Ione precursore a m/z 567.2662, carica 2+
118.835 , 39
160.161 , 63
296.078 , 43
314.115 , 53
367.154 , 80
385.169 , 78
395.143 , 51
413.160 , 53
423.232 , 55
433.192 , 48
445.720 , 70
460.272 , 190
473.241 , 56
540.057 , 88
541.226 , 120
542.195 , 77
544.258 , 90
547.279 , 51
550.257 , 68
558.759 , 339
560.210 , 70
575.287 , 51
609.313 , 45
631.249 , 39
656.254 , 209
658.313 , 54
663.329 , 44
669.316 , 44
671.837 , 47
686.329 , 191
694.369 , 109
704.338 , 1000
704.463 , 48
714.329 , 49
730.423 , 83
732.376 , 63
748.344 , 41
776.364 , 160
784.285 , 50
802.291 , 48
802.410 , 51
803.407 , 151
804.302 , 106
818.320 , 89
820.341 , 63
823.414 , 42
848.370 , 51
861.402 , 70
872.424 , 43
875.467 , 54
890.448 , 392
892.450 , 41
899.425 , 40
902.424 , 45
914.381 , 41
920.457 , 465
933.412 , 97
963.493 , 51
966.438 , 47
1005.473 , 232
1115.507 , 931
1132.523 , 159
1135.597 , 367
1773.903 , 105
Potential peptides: {"QDSVEDIEAK": 0.99}
Elemental formula: C46H76N12O21 | Theoretical neutral mass: 1132.5248 Da | Mass error: -6.1 ppm | Share of listed intensity explained: 40% | Protein match: Proline iminopeptidase (PDIGIT_LOCUS8606, A0A9W4XL23) | Location: 235-244 | Precursor neutral mass: 1132.518 Da | Order not fixed by the main ion series: I7-K10
Matched peaks:
y6+	704.338
y8+	890.448
prec-NH3++	558.759
y9+	1005.473
b6-H2O+	656.254
y6-H2O+	686.329
y4+	460.272
y7+	803.407
b5-H2O+	541.226
b5-NH3+	542.195
y8++	445.720
b4-NH3+	413.160
y5+	575.287
y8-H2O+	872.424

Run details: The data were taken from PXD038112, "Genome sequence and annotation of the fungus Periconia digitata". Sampled organism(s): Periconia digitata. Sample details: strain: Y3 (CNCM I-4278); material: mycelium. The protease used was trypsin. Spectrometer: timsTOF Pro.